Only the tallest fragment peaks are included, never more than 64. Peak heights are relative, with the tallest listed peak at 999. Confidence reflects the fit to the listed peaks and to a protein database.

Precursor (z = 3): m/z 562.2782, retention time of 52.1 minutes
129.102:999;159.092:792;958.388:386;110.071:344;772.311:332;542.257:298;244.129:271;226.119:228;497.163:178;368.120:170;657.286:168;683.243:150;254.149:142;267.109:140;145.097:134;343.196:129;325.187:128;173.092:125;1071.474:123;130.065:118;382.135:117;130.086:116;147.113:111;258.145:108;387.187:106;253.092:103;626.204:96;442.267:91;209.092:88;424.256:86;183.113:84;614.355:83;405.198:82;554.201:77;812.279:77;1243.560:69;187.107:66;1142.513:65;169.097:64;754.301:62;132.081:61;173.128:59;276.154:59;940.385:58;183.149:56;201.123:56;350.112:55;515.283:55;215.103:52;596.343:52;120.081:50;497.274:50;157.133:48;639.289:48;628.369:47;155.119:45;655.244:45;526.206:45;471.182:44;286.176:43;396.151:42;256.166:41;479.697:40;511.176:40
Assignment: VDKVTALWDDHEEK
ID confidence: 99%
Calculated monoisotopic mass: 1683.8104 Da | Share of listed intensity explained: 81% | Backbone bonds with an ion: 12 of 13
Ions assigned: immonium H (110.071), y1-H2O (129.102), y1-NH3 (130.086), internal TA-CO (145.097), y1 (147.113), immonium W (159.092), internal TA (173.092), internal VT-CO (173.128), internal VT-H2O (183.113), a2 (187.107), internal VT (201.123), b2 (215.103), internal DK (244.129), internal DH (253.092), y2-H2O (258.145), internal HE (267.109), y2 (276.154), internal TAL (286.176), b3-H2O (325.187), b3 (343.196), internal DDH (368.120), internal DHE (382.135), y3-H2O (387.187), internal HEE (396.151), y3 (405.198), b4-H2O (424.256), b4 (442.267), y7-NH3²⁺ (471.182), y7²⁺ (479.697), internal DDHE (497.163), internal DHEE (511.176), y4 (542.257), internal WDDH (554.201), b6-H2O (596.343), b6 (614.355), y5 (657.286), y6-H2O (754.301), y6 (772.311), y7-H2O (940.385), y7 (958.388), y8 (1071.474), y9 (1142.513), y10 (1243.560)

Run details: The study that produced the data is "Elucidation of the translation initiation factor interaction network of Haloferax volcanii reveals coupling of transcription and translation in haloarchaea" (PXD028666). The biological source of the sample is Haloferax volcanii. Conditions of this sample: material: cytoplasmic extract, nickel affinity eluate; extract: His6-tag co-affinity isolation, tryptic digest. The peptides result from digestion with trypsin. Instrument and fragmentation method: LTQ Orbitrap Velos, HCD.